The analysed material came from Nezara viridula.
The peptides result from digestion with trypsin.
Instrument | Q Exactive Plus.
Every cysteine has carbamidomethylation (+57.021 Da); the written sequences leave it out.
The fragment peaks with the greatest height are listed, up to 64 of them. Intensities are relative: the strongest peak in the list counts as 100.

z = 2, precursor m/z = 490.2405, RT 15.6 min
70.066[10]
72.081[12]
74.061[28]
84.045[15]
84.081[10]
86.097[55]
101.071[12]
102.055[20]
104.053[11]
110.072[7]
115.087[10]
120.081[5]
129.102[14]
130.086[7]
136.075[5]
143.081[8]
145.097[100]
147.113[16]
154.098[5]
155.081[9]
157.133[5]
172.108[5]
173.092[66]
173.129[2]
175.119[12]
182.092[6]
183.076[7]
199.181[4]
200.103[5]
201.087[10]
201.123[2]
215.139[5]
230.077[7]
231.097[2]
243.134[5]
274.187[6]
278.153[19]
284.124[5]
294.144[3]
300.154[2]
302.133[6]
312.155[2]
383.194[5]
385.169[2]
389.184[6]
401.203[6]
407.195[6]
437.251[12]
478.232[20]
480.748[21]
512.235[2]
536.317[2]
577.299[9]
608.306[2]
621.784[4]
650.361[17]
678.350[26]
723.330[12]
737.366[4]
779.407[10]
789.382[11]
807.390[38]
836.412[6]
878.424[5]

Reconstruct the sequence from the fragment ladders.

The precursor has m/z 490.2405 and charge 2+, which gives a neutral mass of 978.466 Da.

From a start of water plus a proton (19.018), the y ions read from the C-terminal end:
y1 147.113: +128.095 = K
y2 278.153: +131.040 = M
y3 407.195: +129.042 = E
y4 478.232: +71.037 = A
y5 577.299: +99.067 = V
y6 678.350: +101.051 = T
y7 807.390: +129.040 = E
y8 878.424: +71.034 = A
MH+ - last y ion: 101.05 = T

b ions: N-terminus first, starting mass one proton (1.007):
b2 173.092: +172.085 = a mass that would fit A + T
b3 302.133: +129.041 = E

Sequence matched: TAETVAEMK (theoretical mass 978.469 Da).

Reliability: 99%
Fragment ions: 147.113 y1; 278.153 y2; 407.195 y3; 478.232 y4; 577.299 y5; 678.350 y6; 807.390 y7; 878.424 y8; 173.092 b2; 302.133 b3; 129.102 y1-18; 130.086 y1-17; 389.184 y3-18; 789.382 y7-18; 155.081 b2-18; 284.124 b3-18; 385.169 b4-18; 74.061 a1; 145.097 a2; 173.129 internal TV-28; 183.076 internal AE-18; 201.087 internal AE; 201.123 internal TV; 231.097 internal ET; 300.154 internal VAE; 401.203 internal AETV; 72.081 immonium V; 84.045 immonium E-18; 84.081 immonium K-17; 102.055 immonium E; 104.053 immonium M
Further peaks fit a co-eluting peptide: QAEGGVYVR, 2+, precursor 489.75. Ions: 175.119 y1; 200.103 b2; 274.187 y2; 437.251 y3; 536.317 y4; 650.361 y6; 779.407 y7